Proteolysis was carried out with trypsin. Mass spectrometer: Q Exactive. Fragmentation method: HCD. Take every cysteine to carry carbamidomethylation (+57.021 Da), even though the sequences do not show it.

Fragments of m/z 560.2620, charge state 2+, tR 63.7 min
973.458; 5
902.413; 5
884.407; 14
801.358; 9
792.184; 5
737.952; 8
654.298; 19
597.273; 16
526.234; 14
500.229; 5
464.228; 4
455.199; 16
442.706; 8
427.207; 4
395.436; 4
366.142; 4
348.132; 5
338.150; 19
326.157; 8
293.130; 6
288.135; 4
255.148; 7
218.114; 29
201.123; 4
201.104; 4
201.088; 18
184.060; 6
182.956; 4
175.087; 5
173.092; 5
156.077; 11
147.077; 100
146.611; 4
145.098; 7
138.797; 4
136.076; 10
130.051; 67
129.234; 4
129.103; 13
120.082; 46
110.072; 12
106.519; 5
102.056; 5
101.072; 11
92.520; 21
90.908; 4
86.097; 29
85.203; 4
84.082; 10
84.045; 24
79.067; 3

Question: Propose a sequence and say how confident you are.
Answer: PPMEAAGFTAQ
Confidence: near certain, 99%

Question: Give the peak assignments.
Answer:
imm E-H2O 84.045
imm Q 101.072
imm E 102.056
imm F 120.082
y1-NH3 130.051
int(TA-CO) 145.098
y1 147.077
int(TA) 173.092
y2-NH3 201.088
y2 218.114
b3 326.157
b4 455.199
b5 526.234
b6 597.273
b7 654.298
b8 801.358
b9-H2O 884.407
b9 902.413
b10 973.458